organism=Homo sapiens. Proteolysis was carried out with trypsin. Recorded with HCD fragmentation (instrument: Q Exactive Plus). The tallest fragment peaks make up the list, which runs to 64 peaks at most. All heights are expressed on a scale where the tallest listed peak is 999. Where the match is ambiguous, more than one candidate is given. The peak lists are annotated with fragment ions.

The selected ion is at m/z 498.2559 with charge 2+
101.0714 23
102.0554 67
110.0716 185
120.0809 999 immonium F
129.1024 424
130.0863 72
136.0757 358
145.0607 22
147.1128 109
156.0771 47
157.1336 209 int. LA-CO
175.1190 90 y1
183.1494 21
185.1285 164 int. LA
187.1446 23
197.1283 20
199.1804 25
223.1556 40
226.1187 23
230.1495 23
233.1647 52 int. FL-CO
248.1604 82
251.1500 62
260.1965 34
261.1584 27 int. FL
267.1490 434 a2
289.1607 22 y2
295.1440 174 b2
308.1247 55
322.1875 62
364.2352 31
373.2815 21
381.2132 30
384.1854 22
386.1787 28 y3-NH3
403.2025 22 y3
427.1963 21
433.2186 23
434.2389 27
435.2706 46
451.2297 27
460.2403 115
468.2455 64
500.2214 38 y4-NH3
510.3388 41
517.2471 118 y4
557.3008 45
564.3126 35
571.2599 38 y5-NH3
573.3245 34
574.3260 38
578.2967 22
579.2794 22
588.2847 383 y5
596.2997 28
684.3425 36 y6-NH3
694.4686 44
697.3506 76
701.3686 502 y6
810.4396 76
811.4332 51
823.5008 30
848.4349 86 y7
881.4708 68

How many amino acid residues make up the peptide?
8 residues.

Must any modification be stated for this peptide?
No, none.

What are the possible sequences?
#1 FFLANNNR | near certain

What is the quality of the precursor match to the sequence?
Against the calculated m/z of 498.2565, the error is -1.2 ppm.

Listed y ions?
y1, y2, y3, y4, y5, y6 and y7.

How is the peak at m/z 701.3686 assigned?
Assignment for m/z 701.3686: y6, i.e. the last 6 residues (LANNNR), charge 1+.

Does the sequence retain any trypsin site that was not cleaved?
No.